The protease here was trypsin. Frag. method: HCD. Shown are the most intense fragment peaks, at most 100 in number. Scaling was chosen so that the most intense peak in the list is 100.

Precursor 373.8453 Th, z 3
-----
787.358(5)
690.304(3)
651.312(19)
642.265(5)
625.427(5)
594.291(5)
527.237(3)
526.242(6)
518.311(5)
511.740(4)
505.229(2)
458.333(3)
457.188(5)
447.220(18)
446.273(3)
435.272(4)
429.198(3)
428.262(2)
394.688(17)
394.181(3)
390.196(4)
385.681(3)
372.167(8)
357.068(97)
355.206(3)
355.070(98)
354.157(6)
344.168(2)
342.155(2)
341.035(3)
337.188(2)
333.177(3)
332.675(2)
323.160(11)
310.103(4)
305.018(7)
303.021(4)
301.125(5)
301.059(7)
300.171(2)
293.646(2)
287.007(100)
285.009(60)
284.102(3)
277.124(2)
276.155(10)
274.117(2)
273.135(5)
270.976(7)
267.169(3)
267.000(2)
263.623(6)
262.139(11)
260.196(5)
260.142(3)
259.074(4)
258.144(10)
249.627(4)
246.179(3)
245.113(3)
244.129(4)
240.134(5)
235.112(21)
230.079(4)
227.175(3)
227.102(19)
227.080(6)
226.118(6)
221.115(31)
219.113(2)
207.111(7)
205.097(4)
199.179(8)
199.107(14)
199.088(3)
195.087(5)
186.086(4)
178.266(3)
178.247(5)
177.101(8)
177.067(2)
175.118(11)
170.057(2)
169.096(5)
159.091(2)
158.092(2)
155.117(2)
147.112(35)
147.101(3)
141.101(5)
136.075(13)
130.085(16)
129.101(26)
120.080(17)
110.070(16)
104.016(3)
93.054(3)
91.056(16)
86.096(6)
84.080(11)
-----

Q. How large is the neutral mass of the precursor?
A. 1118.514 Da, from (m/z − 1.00728) × 3.

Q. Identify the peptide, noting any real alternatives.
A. PAYHGFGGADK (99%)

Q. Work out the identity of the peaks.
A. 84.080 imm K-NH3 | 110.070 imm H | 120.080 imm F | 129.101 y1-H2O+ | 130.085 y1-NH3+ | 136.075 imm Y | 141.101 a2+ | 147.112 y1+ | 169.096 b2+ | 186.086 internal GGA | 235.112 b4++ | 244.129 y2-H2O+ | 245.113 y2-NH3+ | 262.139 y2+ | 263.623 b5++ | 333.177 y3+ | 342.155 internal HGF | 372.167 internal AYH | 385.681 y8-H2O++ | 390.196 y4+ | 394.181 b8++ | 394.688 y8++ | 447.220 y5+ | 511.740 y10++ | 526.242 b5+ | 594.291 y6+ | 651.312 y7+ | 787.358 b8+

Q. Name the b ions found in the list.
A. b2, b4, b5 and b8.

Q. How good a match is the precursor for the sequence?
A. The error is -0.4 ppm relative to the theoretical m/z of 373.8454.

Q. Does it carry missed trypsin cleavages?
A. None present.

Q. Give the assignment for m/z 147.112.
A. m/z 147.112 is identified as y1+, representing the last residue (K), charge 1+.